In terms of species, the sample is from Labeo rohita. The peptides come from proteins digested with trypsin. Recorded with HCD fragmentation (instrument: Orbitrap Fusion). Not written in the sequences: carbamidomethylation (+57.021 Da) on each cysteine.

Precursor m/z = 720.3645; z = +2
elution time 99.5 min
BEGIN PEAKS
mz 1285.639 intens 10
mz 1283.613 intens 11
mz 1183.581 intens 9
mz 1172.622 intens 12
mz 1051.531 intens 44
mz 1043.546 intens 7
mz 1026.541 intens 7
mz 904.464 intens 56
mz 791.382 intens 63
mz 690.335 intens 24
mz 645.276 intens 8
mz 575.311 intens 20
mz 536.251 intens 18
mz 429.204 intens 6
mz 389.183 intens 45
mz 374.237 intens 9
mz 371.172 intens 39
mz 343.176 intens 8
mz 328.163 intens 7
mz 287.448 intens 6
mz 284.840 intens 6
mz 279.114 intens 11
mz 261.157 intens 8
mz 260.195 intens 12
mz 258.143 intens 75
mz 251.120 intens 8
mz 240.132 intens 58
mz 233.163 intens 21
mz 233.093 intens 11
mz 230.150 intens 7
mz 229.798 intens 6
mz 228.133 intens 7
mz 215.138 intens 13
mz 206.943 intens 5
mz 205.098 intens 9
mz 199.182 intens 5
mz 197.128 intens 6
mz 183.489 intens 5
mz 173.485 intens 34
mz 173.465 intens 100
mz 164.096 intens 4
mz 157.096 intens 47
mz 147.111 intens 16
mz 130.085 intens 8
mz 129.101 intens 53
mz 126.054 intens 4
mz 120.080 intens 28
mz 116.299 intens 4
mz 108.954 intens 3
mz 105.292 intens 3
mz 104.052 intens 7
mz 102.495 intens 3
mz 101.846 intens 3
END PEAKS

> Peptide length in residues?
Residues: 12.

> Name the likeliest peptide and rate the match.
[+43.0058]-LTMFLTDSNNIK
Confidence: 90%
Alternative assignments: none found

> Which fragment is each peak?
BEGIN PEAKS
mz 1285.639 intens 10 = ?
mz 1283.613 intens 11 = y11
mz 1183.581 intens 9 = ?
mz 1172.622 intens 12 = ?
mz 1051.531 intens 44 = y9
mz 1043.546 intens 7 = ?
mz 1026.541 intens 7 = ?
mz 904.464 intens 56 = y8
mz 791.382 intens 63 = y7
mz 690.335 intens 24 = y6
mz 645.276 intens 8 = ?
mz 575.311 intens 20 = y5
mz 536.251 intens 18 = b4
mz 429.204 intens 6 = int(SNNI)
mz 389.183 intens 45 = b3
mz 374.237 intens 9 = y3
mz 371.172 intens 39 = b3-H2O
mz 343.176 intens 8 = ?
mz 328.163 intens 7 = ?
mz 287.448 intens 6 = ?
mz 284.840 intens 6 = ?
mz 279.114 intens 11 = int(MF)
mz 261.157 intens 8 = int(FL)
mz 260.195 intens 12 = y2
mz 258.143 intens 75 = b2
mz 251.120 intens 8 = int(MF-CO)
mz 240.132 intens 58 = b2-H2O
mz 233.163 intens 21 = int(FL-CO)
mz 233.093 intens 11 = int(TM)
mz 230.150 intens 7 = a2
mz 229.798 intens 6 = ?
mz 228.133 intens 7 = int(NI)
mz 215.138 intens 13 = int(LT)
mz 206.943 intens 5 = ?
mz 205.098 intens 9 = int(TM-CO)
mz 199.182 intens 5 = ?
mz 197.128 intens 6 = int(LT-H2O)
mz 183.489 intens 5 = ?
mz 173.485 intens 34 = ?
mz 173.465 intens 100 = ?
mz 164.096 intens 4 = ?
mz 157.096 intens 47 = b1
mz 147.111 intens 16 = y1
mz 130.085 intens 8 = y1-NH3
mz 129.101 intens 53 = a1
mz 126.054 intens 4 = ?
mz 120.080 intens 28 = immonium F
mz 116.299 intens 4 = ?
mz 108.954 intens 3 = ?
mz 105.292 intens 3 = ?
mz 104.052 intens 7 = immonium M
mz 102.495 intens 3 = ?
mz 101.846 intens 3 = ?
END PEAKS

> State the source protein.
Lysine--tRNA ligase (H4Q32_000966, A0ABQ8MH29), residues 577 to 588.